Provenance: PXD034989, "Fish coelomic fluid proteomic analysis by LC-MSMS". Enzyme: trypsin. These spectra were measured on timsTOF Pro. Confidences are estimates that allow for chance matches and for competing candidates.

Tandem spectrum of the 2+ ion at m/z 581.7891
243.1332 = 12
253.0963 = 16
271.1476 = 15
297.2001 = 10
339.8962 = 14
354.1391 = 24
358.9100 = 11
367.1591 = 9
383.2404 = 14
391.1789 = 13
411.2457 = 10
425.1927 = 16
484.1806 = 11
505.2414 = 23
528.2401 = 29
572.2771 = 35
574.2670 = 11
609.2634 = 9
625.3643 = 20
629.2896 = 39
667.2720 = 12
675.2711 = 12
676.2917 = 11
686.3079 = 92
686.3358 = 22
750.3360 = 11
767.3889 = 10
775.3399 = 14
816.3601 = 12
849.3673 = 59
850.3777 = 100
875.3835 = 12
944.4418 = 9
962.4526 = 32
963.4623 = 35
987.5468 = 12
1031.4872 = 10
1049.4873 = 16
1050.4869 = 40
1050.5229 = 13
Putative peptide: ISLYGTHDEK (99%)
Modified residues: none
Molecular formula: C51H79N13O18
Explained intensity: 43%
Bond coverage: 7 of 9
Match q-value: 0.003
Observed mass: 1161.564 Da
Order not fixed by the main ion series: D8-K10
Fragment ions: 686.3079 y6, 849.3673 y7, 629.2896 y5, 963.4623 y8 iso1, 962.4526 y8, 528.2401 y4, 354.1391 int(THD), 1049.4873 y9, 425.1927 y7++, 391.1789 y3, 1031.4872 y9-H2O, 944.4418 y8-H2O